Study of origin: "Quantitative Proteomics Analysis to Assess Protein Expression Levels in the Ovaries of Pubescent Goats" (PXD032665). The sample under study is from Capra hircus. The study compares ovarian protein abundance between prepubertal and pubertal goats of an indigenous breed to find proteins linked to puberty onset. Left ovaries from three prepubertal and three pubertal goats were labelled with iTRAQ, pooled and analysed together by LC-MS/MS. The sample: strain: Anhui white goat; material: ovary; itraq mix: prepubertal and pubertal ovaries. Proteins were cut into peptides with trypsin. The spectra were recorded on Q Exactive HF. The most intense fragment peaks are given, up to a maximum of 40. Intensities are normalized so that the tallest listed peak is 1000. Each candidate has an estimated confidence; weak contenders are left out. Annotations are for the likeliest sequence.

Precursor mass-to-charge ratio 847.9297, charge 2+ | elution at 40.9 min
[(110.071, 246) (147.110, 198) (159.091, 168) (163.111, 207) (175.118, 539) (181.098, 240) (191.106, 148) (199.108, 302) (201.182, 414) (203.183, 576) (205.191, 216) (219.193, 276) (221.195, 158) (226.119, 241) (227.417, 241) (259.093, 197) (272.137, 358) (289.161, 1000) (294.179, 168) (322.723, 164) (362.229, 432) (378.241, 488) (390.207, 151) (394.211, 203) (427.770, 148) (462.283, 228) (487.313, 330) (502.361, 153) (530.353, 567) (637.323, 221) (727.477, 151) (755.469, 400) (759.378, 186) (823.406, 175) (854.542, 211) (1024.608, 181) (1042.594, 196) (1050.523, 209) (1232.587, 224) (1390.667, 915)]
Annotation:
| m/z | ion |
|---|---|
| 175.118 | y1+ +R |
| 289.161 | y2+ +N |
| 759.378 | y6+ |
| 1232.587 | y9+ +C(pam)WL |
| 362.229 | b1+ +(itraq8)-G |
| 637.323 | b3+ +TC(pam) |
| 823.406 | b4+ +W |
| 1050.523 | b6+ +LN |
| 272.137 | y2-NH3+ |
| 159.091 | immonium W |
Possible peptides:
- (itraq8)-GTC(pam)WLNIQDNR (confidence 90%)
PTMs: an iTRAQ 8-plex tag on the N-terminus and propionamide on C3 | Molecular formula: C65[13C]7H115N22[15N]O22S | Theoretical neutral mass: 1693.8513 Da | Precursor error: -3.8 ppm | Intensity explained: 30% | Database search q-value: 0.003 | Measured neutral mass: 1693.845 Da | Order not shown by the fragments: I7-D9